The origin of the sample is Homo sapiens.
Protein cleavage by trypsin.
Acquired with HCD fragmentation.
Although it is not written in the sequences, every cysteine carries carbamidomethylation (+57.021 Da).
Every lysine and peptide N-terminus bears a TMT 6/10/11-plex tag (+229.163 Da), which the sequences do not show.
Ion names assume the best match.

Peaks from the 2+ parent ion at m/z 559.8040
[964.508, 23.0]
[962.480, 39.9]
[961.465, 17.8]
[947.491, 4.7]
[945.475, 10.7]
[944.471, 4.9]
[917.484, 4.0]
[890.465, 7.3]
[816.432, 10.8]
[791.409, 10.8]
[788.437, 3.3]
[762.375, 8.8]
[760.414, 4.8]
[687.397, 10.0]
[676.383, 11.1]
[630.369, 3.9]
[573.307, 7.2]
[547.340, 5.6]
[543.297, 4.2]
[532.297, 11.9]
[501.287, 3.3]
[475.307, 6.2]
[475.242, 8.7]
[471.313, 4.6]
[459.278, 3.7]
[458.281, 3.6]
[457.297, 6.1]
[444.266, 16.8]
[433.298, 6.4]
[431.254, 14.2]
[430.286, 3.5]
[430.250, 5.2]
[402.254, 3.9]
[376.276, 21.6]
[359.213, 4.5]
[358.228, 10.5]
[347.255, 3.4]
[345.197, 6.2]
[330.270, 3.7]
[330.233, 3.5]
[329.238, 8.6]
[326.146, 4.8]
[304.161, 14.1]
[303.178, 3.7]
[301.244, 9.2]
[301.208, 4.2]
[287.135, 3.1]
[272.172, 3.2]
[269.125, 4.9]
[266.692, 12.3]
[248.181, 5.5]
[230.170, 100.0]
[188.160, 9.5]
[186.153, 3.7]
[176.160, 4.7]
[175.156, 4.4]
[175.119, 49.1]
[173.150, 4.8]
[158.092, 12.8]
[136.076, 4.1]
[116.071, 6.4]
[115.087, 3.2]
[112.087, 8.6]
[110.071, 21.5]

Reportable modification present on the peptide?
No reportable modification.

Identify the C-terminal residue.
Arginine, symbol R.

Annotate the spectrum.
175.119 y1
303.178 y2
301.208 b1
430.250 b2
630.369 b4
816.432 b6
158.092 y1-NH3
402.254 a2
788.437 a6
112.087 imm R-NH3
230.170 cleaved tag

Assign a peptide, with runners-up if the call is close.
AELSEGQR
P(correct): 95%